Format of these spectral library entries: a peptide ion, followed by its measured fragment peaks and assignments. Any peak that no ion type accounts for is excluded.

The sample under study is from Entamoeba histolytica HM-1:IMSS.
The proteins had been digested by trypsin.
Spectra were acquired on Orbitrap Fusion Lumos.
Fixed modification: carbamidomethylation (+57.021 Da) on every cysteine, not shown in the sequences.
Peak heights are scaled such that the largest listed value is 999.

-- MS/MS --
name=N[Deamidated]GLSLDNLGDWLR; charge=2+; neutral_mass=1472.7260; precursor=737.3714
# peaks
mz: 159.09; intensity: 177; assignment: immonium W
mz: 171.11; intensity: 104; assignment: internal-GL
mz: 173.06; intensity: 83; assignment: b2
mz: 173.13; intensity: 258; assignment: internal-LS-CO
mz: 175.12; intensity: 363; assignment: y1
mz: 183.11; intensity: 72; assignment: internal-LS-H2O
mz: 200.14; intensity: 65; assignment: internal-NL-CO
mz: 201.12; intensity: 308; assignment: internal-LS
mz: 228.13; intensity: 62; assignment: internal-NL
mz: 229.12; intensity: 95; assignment: internal-LD
mz: 230.08; intensity: 64; assignment: internal-DN
mz: 258.14; intensity: 305; assignment: a3
mz: 286.14; intensity: 174; assignment: b3
mz: 288.20; intensity: 74; assignment: y2
mz: 343.16; intensity: 89; assignment: internal-LDN
mz: 345.18; intensity: 102; assignment: a4
mz: 355.16; intensity: 342; assignment: b4-H2O
mz: 373.17; intensity: 190; assignment: b4
mz: 474.28; intensity: 394; assignment: y3
mz: 589.31; intensity: 61; assignment: y4
mz: 601.28; intensity: 55; assignment: b6
mz: 646.33; intensity: 654; assignment: y5
mz: 759.41; intensity: 282; assignment: y6
mz: 873.46; intensity: 585; assignment: y7
mz: 988.48; intensity: 999; assignment: y8
mz: 1101.57; intensity: 542; assignment: y9
mz: 1188.60; intensity: 763; assignment: y10
Posterior probability: 98%

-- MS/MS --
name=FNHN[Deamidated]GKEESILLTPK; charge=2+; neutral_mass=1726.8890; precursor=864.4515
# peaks
mz: 215.14; intensity: 33; assignment: internal-LT
mz: 226.16; intensity: 140; assignment: y2-H2O
mz: 244.17; intensity: 999; assignment: y2
mz: 253.09; intensity: 95; assignment: internal-HN[Deamidated]
mz: 262.12; intensity: 33; assignment: b2
mz: 345.21; intensity: 254; assignment: y3
mz: 381.17; intensity: 78; assignment: b3-H2O
mz: 399.18; intensity: 215; assignment: b3
mz: 440.29; intensity: 54; assignment: y4-H2O
mz: 458.30; intensity: 38; assignment: y4
mz: 514.20; intensity: 146; assignment: b4
mz: 522.72; intensity: 31; assignment: b9++
mz: 571.38; intensity: 41; assignment: y5
mz: 579.27; intensity: 67; assignment: b10++
mz: 626.80; intensity: 46; assignment: b11-H2O++
mz: 635.81; intensity: 83; assignment: b11++
mz: 665.37; intensity: 84; assignment: y12++
mz: 724.89; intensity: 103; assignment: y13-H2O++
mz: 733.90; intensity: 336; assignment: y13++
mz: 771.49; intensity: 48; assignment: y7
mz: 790.91; intensity: 52; assignment: y14++
mz: 855.45; intensity: 135; assignment: prec-H2O++
mz: 855.94; intensity: 240; assignment: prec-NH3++
mz: 957.40; intensity: 54; assignment: b8
mz: 1029.58; intensity: 44; assignment: y9
mz: 1044.43; intensity: 32; assignment: b9
mz: 1157.52; intensity: 67; assignment: b10
mz: 1214.70; intensity: 159; assignment: y11
mz: 1252.60; intensity: 46; assignment: b11-H2O
mz: 1253.58; intensity: 36; assignment: b11-NH3
mz: 1270.60; intensity: 109; assignment: b11
mz: 1311.71; intensity: 47; assignment: y12-H2O
mz: 1329.73; intensity: 265; assignment: y12
mz: 1366.68; intensity: 31; assignment: b12-NH3
mz: 1383.69; intensity: 131; assignment: b12
mz: 1466.73; intensity: 143; assignment: b13-H2O
mz: 1484.74; intensity: 196; assignment: b13
Posterior probability: 99%

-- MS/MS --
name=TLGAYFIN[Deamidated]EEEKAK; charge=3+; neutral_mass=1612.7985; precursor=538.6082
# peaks
mz: 171.11; intensity: 37; assignment: internal-LG
mz: 187.14; intensity: 999; assignment: a2
mz: 197.13; intensity: 43; assignment: b2-H2O
mz: 201.12; intensity: 55; assignment: y2-NH3
mz: 207.11; intensity: 35; assignment: internal-AY-CO
mz: 215.14; intensity: 179; assignment: b2
mz: 218.15; intensity: 55; assignment: y2
mz: 235.11; intensity: 31; assignment: internal-AY
mz: 242.15; intensity: 36; assignment: internal-LGA
mz: 245.08; intensity: 40; assignment: internal-N[Deamidated]E
mz: 272.16; intensity: 36; assignment: b3
mz: 283.14; intensity: 98; assignment: internal-YF-CO
mz: 292.13; intensity: 230; assignment: internal-GAY
mz: 311.14; intensity: 68; assignment: internal-YF
mz: 325.19; intensity: 40; assignment: b4-H2O
mz: 346.24; intensity: 52; assignment: y3
mz: 439.20; intensity: 56; assignment: internal-GAYF
mz: 475.29; intensity: 54; assignment: y4
mz: 503.16; intensity: 32; assignment: internal-N[Deamidated]EEE
mz: 604.33; intensity: 72; assignment: y5
mz: 635.32; intensity: 33; assignment: b6-H2O
mz: 733.37; intensity: 87; assignment: y6
mz: 848.40; intensity: 474; assignment: y7
mz: 961.48; intensity: 204; assignment: y8
mz: 1108.55; intensity: 97; assignment: y9
Posterior probability: 99%

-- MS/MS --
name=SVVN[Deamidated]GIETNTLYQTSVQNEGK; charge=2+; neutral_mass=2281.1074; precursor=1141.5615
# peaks
mz: 159.11; intensity: 501; assignment: a2
mz: 187.11; intensity: 698; assignment: b2
mz: 204.13; intensity: 286; assignment: y2
mz: 243.11; intensity: 71; assignment: internal-QN
mz: 272.12; intensity: 162; assignment: internal-VN[Deamidated]G
mz: 286.14; intensity: 200; assignment: internal-N[Deamidated]GI
mz: 286.18; intensity: 168; assignment: b3
mz: 315.17; intensity: 128; assignment: y3-H2O
mz: 333.18; intensity: 133; assignment: y3
mz: 385.21; intensity: 82; assignment: internal-VN[Deamidated]GI
mz: 415.18; intensity: 185; assignment: internal-N[Deamidated]GIE
mz: 430.23; intensity: 67; assignment: a5
mz: 440.21; intensity: 96; assignment: b5-H2O
mz: 447.22; intensity: 381; assignment: y4
mz: 458.23; intensity: 120; assignment: b5
mz: 543.31; intensity: 94; assignment: a6
mz: 557.27; intensity: 165; assignment: y5-H2O
mz: 558.25; intensity: 300; assignment: y5-NH3
mz: 571.31; intensity: 78; assignment: b6
mz: 575.28; intensity: 557; assignment: y5
mz: 674.35; intensity: 255; assignment: y6
mz: 761.38; intensity: 548; assignment: y7
mz: 845.40; intensity: 78; assignment: y8-NH3
mz: 862.43; intensity: 697; assignment: y8
mz: 972.47; intensity: 135; assignment: y9-H2O
mz: 973.46; intensity: 278; assignment: y9-NH3
mz: 990.48; intensity: 560; assignment: y9
mz: 1048.51; intensity: 100; assignment: y19++
mz: 1135.54; intensity: 72; assignment: y10-H2O
mz: 1136.53; intensity: 138; assignment: y10-NH3
mz: 1153.55; intensity: 999; assignment: y10
mz: 1249.61; intensity: 68; assignment: y11-NH3
mz: 1266.63; intensity: 341; assignment: y11
mz: 1367.68; intensity: 315; assignment: y12
mz: 1464.69; intensity: 102; assignment: y13-NH3
mz: 1481.73; intensity: 318; assignment: y13
mz: 1565.74; intensity: 85; assignment: y14-NH3
mz: 1582.77; intensity: 460; assignment: y14
mz: 1693.80; intensity: 83; assignment: y15-H2O
mz: 1694.80; intensity: 117; assignment: y15-H2O isotope
mz: 1711.81; intensity: 474; assignment: y15
mz: 1824.89; intensity: 79; assignment: y16
mz: 1979.92; intensity: 75; assignment: y18-NH3
mz: 1996.94; intensity: 177; assignment: y18
Posterior probability: 95%

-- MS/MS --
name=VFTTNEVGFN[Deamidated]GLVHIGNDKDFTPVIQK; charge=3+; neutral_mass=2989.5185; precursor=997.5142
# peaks
mz: 216.10; intensity: 233; assignment: internal-TN
mz: 219.15; intensity: 969; assignment: a2
mz: 242.15; intensity: 121; assignment: internal-IQ
mz: 244.09; intensity: 229; assignment: internal-NE
mz: 247.14; intensity: 673; assignment: b2
mz: 249.12; intensity: 122; assignment: internal-FT
mz: 257.16; intensity: 225; assignment: y2-H2O
mz: 258.15; intensity: 415; assignment: y2-NH3
mz: 275.17; intensity: 346; assignment: y2
mz: 299.14; intensity: 104; assignment: internal-TTN-H2O
mz: 310.21; intensity: 104; assignment: internal-PVI
mz: 317.15; intensity: 110; assignment: internal-TTN
mz: 330.18; intensity: 141; assignment: b3-H2O
mz: 343.16; intensity: 186; assignment: internal-NEV
mz: 345.14; intensity: 220; assignment: internal-TNE
mz: 348.19; intensity: 194; assignment: b3
mz: 388.26; intensity: 405; assignment: y3
mz: 431.23; intensity: 159; assignment: b4-H2O
mz: 444.21; intensity: 105; assignment: internal-TNEV
mz: 446.19; intensity: 215; assignment: internal-TTNE
mz: 584.38; intensity: 820; assignment: y5
mz: 674.32; intensity: 101; assignment: b6-H2O
mz: 675.29; intensity: 153; assignment: b6-NH3
mz: 685.42; intensity: 127; assignment: y6
mz: 692.32; intensity: 256; assignment: b6
mz: 806.43; intensity: 370; assignment: y14++
mz: 832.50; intensity: 126; assignment: y7
mz: 855.96; intensity: 106; assignment: y15++
mz: 941.02; intensity: 551; assignment: y17++
mz: 1072.06; intensity: 138; assignment: y19++
mz: 1075.62; intensity: 133; assignment: y9
mz: 1092.07; intensity: 153; assignment: y20-NH3++
mz: 1100.57; intensity: 999; assignment: y20++
mz: 1150.11; intensity: 350; assignment: y21++
mz: 1150.61; intensity: 554; assignment: y21++ isotope
mz: 1214.64; intensity: 144; assignment: y22++
mz: 1271.65; intensity: 149; assignment: y23++
mz: 1322.19; intensity: 106; assignment: y24++
mz: 1361.71; intensity: 429; assignment: y12
mz: 1372.70; intensity: 129; assignment: y25++
mz: 1474.80; intensity: 189; assignment: y13
mz: 1611.86; intensity: 209; assignment: y14
mz: 1612.85; intensity: 226; assignment: y14 isotope
Posterior probability: 98%